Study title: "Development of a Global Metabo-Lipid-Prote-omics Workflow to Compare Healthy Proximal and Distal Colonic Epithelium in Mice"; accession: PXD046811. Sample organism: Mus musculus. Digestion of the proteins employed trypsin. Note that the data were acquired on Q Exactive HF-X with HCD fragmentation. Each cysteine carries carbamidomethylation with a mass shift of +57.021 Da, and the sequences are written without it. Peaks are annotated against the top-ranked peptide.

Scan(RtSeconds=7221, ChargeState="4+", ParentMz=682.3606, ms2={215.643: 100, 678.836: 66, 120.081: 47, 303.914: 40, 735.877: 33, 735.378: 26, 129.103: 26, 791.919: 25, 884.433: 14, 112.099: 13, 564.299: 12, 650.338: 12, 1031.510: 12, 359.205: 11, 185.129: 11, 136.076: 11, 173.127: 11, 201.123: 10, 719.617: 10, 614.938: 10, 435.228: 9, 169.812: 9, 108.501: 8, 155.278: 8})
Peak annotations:
120.081,Imm-F
185.129,b2+
201.123,y5+++
359.205,y3+
564.299,y9++
650.338,y11++
678.836,y12++
735.378,y13++
735.877,y13++ isotope
791.919,y14++
884.433,b8+
1031.510,b9+
Possible sequences:
1) LALENEVDFILLGGDLFHENKPSR: 90%
Molecular formula: C123H192N32O38 | Backbone bonds with an ion: 10 of 23 | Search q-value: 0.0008 | Organism: Mus musculus | Stretches of unproven order: L1-A2, L3-D8, G14-D15, L16-E19, N20-K21, P22-R24